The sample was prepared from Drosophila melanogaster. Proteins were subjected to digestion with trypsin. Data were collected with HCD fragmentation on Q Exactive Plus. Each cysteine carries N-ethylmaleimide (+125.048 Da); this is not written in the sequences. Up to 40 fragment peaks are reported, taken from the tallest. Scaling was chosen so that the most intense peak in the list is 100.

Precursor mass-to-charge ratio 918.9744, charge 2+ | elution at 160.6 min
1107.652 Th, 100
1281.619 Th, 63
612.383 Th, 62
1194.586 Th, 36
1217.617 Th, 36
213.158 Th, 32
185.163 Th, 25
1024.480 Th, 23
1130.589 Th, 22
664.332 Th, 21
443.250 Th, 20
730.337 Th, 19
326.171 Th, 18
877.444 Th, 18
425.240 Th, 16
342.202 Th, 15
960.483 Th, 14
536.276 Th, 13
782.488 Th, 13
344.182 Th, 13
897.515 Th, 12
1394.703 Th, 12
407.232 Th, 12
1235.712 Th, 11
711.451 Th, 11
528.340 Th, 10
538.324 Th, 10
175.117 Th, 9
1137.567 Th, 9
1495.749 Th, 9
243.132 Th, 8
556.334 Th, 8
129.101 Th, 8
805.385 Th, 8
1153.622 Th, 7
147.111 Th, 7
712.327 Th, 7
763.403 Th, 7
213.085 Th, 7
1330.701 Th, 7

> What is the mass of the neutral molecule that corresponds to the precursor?
From (m/z − 1.00728) × 2 we get 1835.934 Da.

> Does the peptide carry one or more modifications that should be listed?
Yes, the peptide carries oxidation on M9 and oxidation on M14.

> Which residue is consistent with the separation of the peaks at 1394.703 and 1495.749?
The gap is 101.046, which matches threonine (T), residue mass 101.048.

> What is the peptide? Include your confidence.
VLETLSGLM(ox)NVQEM(ox)IK (prob. 99%)

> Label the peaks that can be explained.
y1: 147.111
y3: 407.232
y4: 536.276
y5: 664.332
y6: 763.403
y7: 877.444
y8: 1024.480
y9: 1137.567
y10: 1194.586
y11: 1281.619
y12: 1394.703
y13: 1495.749
b2: 213.158
b3: 342.202
b4: 443.250
b5: 556.334
y1-18: 129.101
y8-64: 960.483
y10-64: 1130.589
y11-64: 1217.617
y12-64: 1330.701
b4-18: 425.240
b5-18: 538.324
a2: 185.163
a5: 528.340
internal LE: 243.132
internal LET-18: 326.171
internal LET: 344.182
Further peaks fit a co-eluting peptide: LSGSEQQPLDAVPNIIR [z=2] - y1 175.117, y5 612.383, y6 711.451, b7 730.337, y7 782.488, y8 897.515, y10 1107.652, y11 1235.712